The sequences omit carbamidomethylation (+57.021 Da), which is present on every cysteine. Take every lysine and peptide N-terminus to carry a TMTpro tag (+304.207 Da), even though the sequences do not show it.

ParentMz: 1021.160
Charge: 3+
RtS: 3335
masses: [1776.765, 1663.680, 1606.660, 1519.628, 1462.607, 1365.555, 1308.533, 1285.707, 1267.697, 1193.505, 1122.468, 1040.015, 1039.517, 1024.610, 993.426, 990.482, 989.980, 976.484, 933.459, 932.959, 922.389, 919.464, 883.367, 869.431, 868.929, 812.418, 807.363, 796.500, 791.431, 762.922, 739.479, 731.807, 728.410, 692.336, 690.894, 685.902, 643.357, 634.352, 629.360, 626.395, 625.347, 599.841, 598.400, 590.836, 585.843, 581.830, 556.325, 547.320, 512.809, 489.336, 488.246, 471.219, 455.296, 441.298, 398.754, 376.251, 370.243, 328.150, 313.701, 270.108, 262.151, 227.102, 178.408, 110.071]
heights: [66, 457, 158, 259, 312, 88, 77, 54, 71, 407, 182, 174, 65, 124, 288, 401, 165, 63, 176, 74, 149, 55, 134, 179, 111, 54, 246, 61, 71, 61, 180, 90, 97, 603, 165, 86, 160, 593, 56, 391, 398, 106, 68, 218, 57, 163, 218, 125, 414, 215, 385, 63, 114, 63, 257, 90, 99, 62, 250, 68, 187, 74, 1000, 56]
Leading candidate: ALHIGLDSSSIGSGPGDAEADDGFPESR
Estimated confidence: 99%
Formula: C123[13C]7H202N34[15N]2O49 | Monoisotopic mass: 3060.4597 Da | Intensity explained: 70% | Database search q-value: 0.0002 | Observed mass: 3060.458 Da
Assignments: 110.071 -> imm. H, 227.102 -> PE internal, 262.151 -> y2, 270.108 -> PGD internal, 313.701 -> b3^2, 370.243 -> b4^2, 376.251 -> b1, 398.754 -> b5^2, 455.296 -> b6^2, 471.219 -> y4-NH3, 488.246 -> y4, 489.336 -> b2, 512.809 -> b7^2, 547.320 -> b8-H2O^2, 556.325 -> b8^2, 590.836 -> b9-H2O^2, 598.400 -> a3, 599.841 -> b9^2, 626.395 -> b3, 634.352 -> b10-H2O^2, 643.357 -> b10^2, 690.894 -> b11-H2O^2, 692.336 -> y6, 728.410 -> b12^2, 731.807 -> y14^2, 739.479 -> b4, 762.922 -> b13-H2O^2, 791.431 -> b14-H2O^2, 796.500 -> b5, 807.363 -> y7, 922.389 -> y8, 993.426 -> y9, 1024.610 -> b7, 1122.468 -> y10, 1193.505 -> y11, 1267.697 -> b10-H2O, 1285.707 -> b10, 1308.533 -> y12, 1365.555 -> y13, 1462.607 -> y14, 1519.628 -> y15, 1606.660 -> y16, 1663.680 -> y17, 1776.765 -> y18

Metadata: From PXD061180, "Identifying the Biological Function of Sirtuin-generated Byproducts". The analysed material came from Homo sapiens. Conditions of this sample: strain: HCT116; material: cell lysate; extract: soluble fraction after 48-58 °C heat gradient; multiplexed treatments: water control, O-acetyl-ADP-ribose, ADP-ribose, nicotinamide, NAD, AMP (1 mM each). Protease: trypsin. Fragment spectra were generated by HCD and measured on Orbitrap Fusion Lumos.